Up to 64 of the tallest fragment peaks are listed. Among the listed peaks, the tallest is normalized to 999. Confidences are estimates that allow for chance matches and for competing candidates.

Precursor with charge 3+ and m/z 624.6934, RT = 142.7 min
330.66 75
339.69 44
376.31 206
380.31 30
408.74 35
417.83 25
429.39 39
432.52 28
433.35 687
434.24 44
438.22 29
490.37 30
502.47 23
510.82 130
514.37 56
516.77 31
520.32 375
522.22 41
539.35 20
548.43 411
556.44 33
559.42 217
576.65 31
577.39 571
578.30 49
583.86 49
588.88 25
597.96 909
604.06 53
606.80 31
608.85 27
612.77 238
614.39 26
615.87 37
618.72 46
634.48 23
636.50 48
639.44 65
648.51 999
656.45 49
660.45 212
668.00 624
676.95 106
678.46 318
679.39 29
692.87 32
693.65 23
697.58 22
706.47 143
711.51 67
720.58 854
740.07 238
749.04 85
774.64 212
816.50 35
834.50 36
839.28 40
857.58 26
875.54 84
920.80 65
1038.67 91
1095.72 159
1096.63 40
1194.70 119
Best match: [TMT6plex]-NGLLFTYGVTGSGK[TMT6plex]
Reliability: firm
Modified residues: a TMT 6/10/11-plex tag on the N-terminus and a TMT 6/10/11-plex tag on K14; Molecular formula: C80[13C]8H140N18[15N]2O24; Monoisotopic mass: 1871.0558 Da; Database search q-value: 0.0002; From protein: Kinesin-like protein KIF23 (KIF23, Q02241); Residues: 105-118; Order taken from the database: N1-L3, L4-F5
Peaks accounted for:
ion	m/z
y1	376.31
y7^2	417.83
y2	433.35
y2 M+1	434.24
b7-H2O^2	510.82
b3	514.37
y3	520.32
b8^2	548.43
y4-H2O	559.42
y4	577.39
y4 M+1	578.30
b9-H2O^2	588.88
b9^2	597.96
b10-H2O^2	639.44
b10^2	648.51
y5-H2O	660.45
b11-H2O^2	668.00
b11^2	676.95
y5	678.46
y5 M+1	679.39
b12^2	720.58
b13-H2O^2	740.07
b13^2	749.04
b5	774.64
y7-H2O	816.50
y7	834.50
b6-H2O	857.58
b6	875.54
b7	1038.67
b8	1095.72
b8 M+1	1096.63
b9	1194.70

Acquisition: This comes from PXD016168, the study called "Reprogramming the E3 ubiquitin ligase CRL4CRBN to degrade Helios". The biological material was derived from Homo sapiens. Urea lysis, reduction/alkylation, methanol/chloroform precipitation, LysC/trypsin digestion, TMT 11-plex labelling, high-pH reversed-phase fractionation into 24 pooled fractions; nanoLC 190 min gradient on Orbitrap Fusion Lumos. Recorded for this sample: run type: fraction series; strain: Jurkat; material: cells; health: T-cell acute lymphoblastic leukemia cell line; time: 4 hours; tmt channels: vehicle (DMSO) x3, ALV1 1 µM, ALV2 1 µM; fraction: 23. Cleaved with trypsin. Setup: Orbitrap Fusion Lumos, CID. MS2 resolution: low (0.5 m/z tolerance).